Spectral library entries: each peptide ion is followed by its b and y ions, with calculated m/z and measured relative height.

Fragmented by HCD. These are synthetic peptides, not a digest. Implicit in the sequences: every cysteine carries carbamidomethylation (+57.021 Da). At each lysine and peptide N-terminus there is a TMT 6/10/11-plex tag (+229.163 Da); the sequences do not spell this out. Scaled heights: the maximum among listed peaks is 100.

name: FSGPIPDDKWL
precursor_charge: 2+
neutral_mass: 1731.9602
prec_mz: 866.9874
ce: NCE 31
peaks:
  377.239: 57.1  # b1
  464.271: 42.8  # b2
  521.292: 28.6  # b3
  675.439: 85.7  # y3
  708.400: 42.8  # b9(2+)
  731.429: 71.4  # b5
  790.466: 57.1  # y4
  801.440: 100.0  # b10(2+)
  943.509: 42.8  # b7
  1002.546: 100.0  # y6
  1058.536: 57.1  # b8
  1212.683: 14.3  # y8
  1269.704: 14.3  # y9
  1356.736: 28.6  # y10

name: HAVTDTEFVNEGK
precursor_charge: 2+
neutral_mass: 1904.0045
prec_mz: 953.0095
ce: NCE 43
peaks:
  367.229: 100.0  # b1
  376.276: 16.0  # y1
  433.297: 42.0  # y2
  438.266: 75.0  # b2
  537.335: 29.0  # b3
  562.340: 16.0  # y3
  638.382: 6.0  # b4
  676.383: 20.0  # y4
  753.409: 25.0  # b5
  775.451: 9.0  # y5
  854.457: 4.0  # b6
  922.520: 7.0  # y6
  983.500: 15.0  # b7
  1051.562: 2.0  # y7
  1130.568: 5.0  # b8
  1152.610: 4.0  # y8
  1368.684: 2.0  # y10

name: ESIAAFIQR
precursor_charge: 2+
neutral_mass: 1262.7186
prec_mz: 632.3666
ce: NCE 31
peaks:
  175.119: 62.0  # y1
  303.178: 3.0  # y2
  359.213: 28.0  # b1
  416.262: 3.0  # y3
  446.245: 20.0  # b2
  559.329: 25.0  # b3
  563.330: 9.0  # y4
  630.366: 37.0  # b4
  634.367: 18.0  # y5
  701.403: 79.0  # b5
  705.404: 27.0  # y6
  818.488: 14.0  # y7
  848.472: 100.0  # b6
  905.520: 61.0  # y8
  961.556: 52.0  # b7
  1089.614: 36.0  # b8

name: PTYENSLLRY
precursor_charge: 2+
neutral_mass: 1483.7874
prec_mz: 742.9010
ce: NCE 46
peaks:
  182.081: 6.0  # y1
  338.182: 21.0  # y2
  428.271: 56.0  # b2
  564.350: 18.0  # y4
  591.334: 58.0  # b3
  651.382: 9.0  # y5
  720.377: 100.0  # b4
  765.425: 24.0  # y6
  834.419: 90.0  # b5
  894.468: 33.0  # y7
  921.452: 56.0  # b6
  1034.536: 9.0  # b7
  1147.620: 18.0  # b8

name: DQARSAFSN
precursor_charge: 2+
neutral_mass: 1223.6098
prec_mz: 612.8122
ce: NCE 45
peaks:
  133.061: 56.8  # y1
  220.093: 43.2  # y2
  345.197: 100.0  # b1
  350.701: 60.2  # b4(2+)
  394.217: 18.2  # b5(2+)
  429.735: 13.6  # b6(2+)
  473.256: 79.5  # b2
  503.269: 12.5  # b7(2+)
  544.293: 69.3  # b3
  546.785: 21.6  # b8(2+)
  681.331: 8.0  # y6
  880.427: 30.7  # y8

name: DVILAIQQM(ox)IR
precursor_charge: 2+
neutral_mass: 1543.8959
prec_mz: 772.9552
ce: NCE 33
peaks:
  175.119: 2.0  # y1
  345.197: 5.0  # b1
  444.266: 5.0  # b2
  557.350: 5.0  # b3
  670.434: 4.0  # b4
  691.356: 1.0  # y5
  741.471: 100.0  # b5
  804.440: 1.0  # y6
  854.555: 3.0  # b6
  875.477: 1.0  # y7
  982.613: 2.0  # b7
  988.561: 2.0  # y8
  1101.645: 1.0  # y9

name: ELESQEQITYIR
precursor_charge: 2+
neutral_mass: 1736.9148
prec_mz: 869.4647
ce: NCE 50
peaks:
  175.119: 60.0  # y1
  288.203: 7.0  # y2
  359.213: 100.0  # b1
  451.266: 6.0  # y3
  472.297: 48.0  # b2
  552.314: 3.0  # y4
  601.339: 70.0  # b3
  665.398: 2.0  # y5
  688.371: 27.0  # b4
  793.457: 2.0  # y6
  816.430: 21.0  # b5
  945.473: 10.0  # b6
  1073.531: 3.0  # b7

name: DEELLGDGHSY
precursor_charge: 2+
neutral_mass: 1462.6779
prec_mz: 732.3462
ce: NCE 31
peaks:
  182.081: 4.0  # y1
  269.113: 7.0  # y2
  345.197: 15.0  # b1
  406.172: 19.0  # y3
  463.194: 15.0  # y4
  474.240: 14.0  # b2
  578.221: 5.0  # y5
  598.293: 64.0  # b9(2+)
  603.282: 46.0  # b3
  635.242: 15.0  # y6
  641.809: 66.0  # b10(2+)
  716.366: 70.0  # b4
  748.326: 5.0  # y7
  829.450: 44.0  # b5
  861.410: 2.0  # y8
  886.472: 15.0  # b6
  1001.499: 67.0  # b7
  1058.520: 100.0  # b8
  1195.579: 2.0  # b9

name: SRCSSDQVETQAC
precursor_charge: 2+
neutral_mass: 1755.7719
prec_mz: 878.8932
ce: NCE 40
peaks:
  179.048: 50.0  # y1
  250.086: 24.0  # y2
  317.202: 3.0  # b1
  378.144: 2.0  # y3
  461.716: 100.0  # b6(2+)
  473.303: 4.0  # b2
  525.745: 56.0  # b7(2+)
  575.280: 19.0  # b8(2+)
  633.334: 1.0  # b3
  639.801: 48.0  # b9(2+)
  690.325: 13.0  # b10(2+)
  754.354: 9.0  # b11(2+)
  789.873: 1.0  # b12(2+)
  807.398: 2.0  # b5
  922.425: 36.0  # b6
  1050.484: 11.0  # b7
  1149.552: 4.0  # b8
  1278.595: 6.0  # b9

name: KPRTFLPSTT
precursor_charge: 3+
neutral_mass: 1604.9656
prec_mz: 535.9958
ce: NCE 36
peaks:
  120.066: 39.0  # y1
  221.113: 18.0  # y2
  294.218: 6.0  # b1(2+)
  405.198: 5.0  # y4
  420.795: 5.0  # b3(2+)
  471.318: 6.0  # b4(2+)
  544.853: 50.0  # b5(2+)
  601.395: 100.0  # b6(2+)
  649.921: 17.0  # b7(2+)
  693.437: 66.0  # b8(2+)
  743.961: 6.0  # b9(2+)
  1019.552: 3.0  # y9
  1088.698: 2.0  # b5
  1201.782: 6.0  # b6